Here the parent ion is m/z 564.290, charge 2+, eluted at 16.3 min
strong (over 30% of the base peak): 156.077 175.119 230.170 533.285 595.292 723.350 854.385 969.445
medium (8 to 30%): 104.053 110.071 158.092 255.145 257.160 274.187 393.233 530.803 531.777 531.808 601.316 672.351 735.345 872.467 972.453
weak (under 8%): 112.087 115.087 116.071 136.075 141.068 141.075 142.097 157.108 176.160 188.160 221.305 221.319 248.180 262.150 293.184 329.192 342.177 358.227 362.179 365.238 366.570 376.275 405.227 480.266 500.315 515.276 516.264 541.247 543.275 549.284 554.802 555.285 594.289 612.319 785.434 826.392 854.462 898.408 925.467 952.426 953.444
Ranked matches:
- [TMT6plex]-YSDQMVR: near certain
Modifications: a TMT 6/10/11-plex tag on the N-terminus
Chemical formula: C45[13C]4H79N12[15N]O15S
Share of listed intensity explained: 56%
Bond coverage: 6 of 6
Protein: Large ribosomal subunit protein uL1 (rplA, A0A6P1ZIH1)
Position in protein: 53-59
Precursor neutral mass: 1126.565 Da
Order taken from the database: none
Interpreted peaks: 104.053 -> imm. M; 112.087 -> imm. R-NH3; 136.075 -> imm. Y; 157.108 -> y1-H2O; 158.092 -> y1-NH3; 175.119 -> y1; 230.170 -> tag ion; 257.160 -> y2-NH3; 274.187 -> y2; 365.238 -> a1; 393.233 -> b1; 405.227 -> y3; 480.266 -> b2; 515.276 -> y4-H2O; 516.264 -> y4-NH3; 533.285 -> y4; 555.285 -> p-H2O++; 595.292 -> b3; 723.350 -> b4; 735.345 -> y6; 826.392 -> a5; 854.385 -> b5

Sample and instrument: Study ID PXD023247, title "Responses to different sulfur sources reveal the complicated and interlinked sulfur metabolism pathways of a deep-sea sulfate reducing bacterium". Origin (species): Oceanidesulfovibrio marinus. Conditions of this sample: run type: fraction series; strain: CS1; material: cells. Protein cleavage by trypsin. Acquisition: HCD on Q Exactive Plus.